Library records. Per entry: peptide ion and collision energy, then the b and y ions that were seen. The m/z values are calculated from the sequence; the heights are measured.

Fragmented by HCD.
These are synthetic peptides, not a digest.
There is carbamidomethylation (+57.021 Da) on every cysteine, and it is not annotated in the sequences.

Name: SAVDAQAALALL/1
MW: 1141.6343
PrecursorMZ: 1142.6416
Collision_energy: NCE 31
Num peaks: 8
373.17 160 b4
444.21 370 b5
572.27 290 b6
643.30 759 b7
714.34 999 b8
827.43 739 b9
898.46 400 b10
1011.55 190 b11

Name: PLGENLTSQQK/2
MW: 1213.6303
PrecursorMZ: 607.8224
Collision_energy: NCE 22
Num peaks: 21
147.11 120 y1
211.14 729 b2
268.17 120 b3
275.17 120 y2
397.21 280 b4
403.23 60 y3
490.26 240 y4
502.75 30 y9++
511.25 90 b5
559.30 220 y10++
591.31 440 y5
624.34 190 b6
704.39 130 y6
725.38 80 b7
812.41 30 b8
818.44 270 y7
940.47 50 b9
947.48 70 y8
1004.50 999 y9
1068.53 50 b10
1117.58 170 y10

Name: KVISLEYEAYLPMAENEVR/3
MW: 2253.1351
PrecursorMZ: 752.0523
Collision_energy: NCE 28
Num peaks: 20
175.12 30 y1
274.19 30 y2
473.23 509 y8++
481.76 30 b8++
517.27 70 y4
529.77 60 y9++
541.37 20 b5
598.81 10 b10++
646.32 70 y5
670.41 30 b6
717.35 170 y6
833.48 30 b7
848.39 110 y7
945.45 999 y8
962.52 70 b8
1033.56 270 b9
1058.53 40 y9
1196.62 280 b10
1221.59 20 y10
1309.70 110 b11

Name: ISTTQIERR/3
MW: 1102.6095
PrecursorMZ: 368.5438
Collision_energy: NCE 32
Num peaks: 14
166.11 30 y2++
175.12 230 y1
201.12 70 b2
287.18 10 y4++
331.22 70 y2
351.21 40 y5++
401.73 110 y6++
452.25 290 y7++
460.26 20 y3
465.26 10 b8++
495.77 999 y8++
573.35 20 y4
701.41 20 y5
802.45 20 y6

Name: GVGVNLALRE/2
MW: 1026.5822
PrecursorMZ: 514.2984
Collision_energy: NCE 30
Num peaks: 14
148.06 20 y1
157.10 270 b2
214.12 260 b3
304.16 100 y2
313.19 70 b4
358.21 20 y6++
417.25 170 y3
488.28 470 y4
540.31 30 b6
601.37 280 y5
715.41 999 y6
724.44 40 b8
814.48 70 y7
871.50 679 y8

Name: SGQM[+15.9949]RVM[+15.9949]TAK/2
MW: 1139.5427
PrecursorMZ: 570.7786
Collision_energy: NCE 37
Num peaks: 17
145.06 260 b2
147.11 999 y1
218.15 619 y2
273.12 180 b3
319.20 320 y3
338.17 60 b6++
411.68 90 b7++
462.21 50 b8++
466.23 150 y4
527.26 80 y9++
565.30 70 y5
576.26 160 b5
675.32 190 b6
721.40 60 y6
822.36 150 b7
923.41 70 b8
994.44 110 b9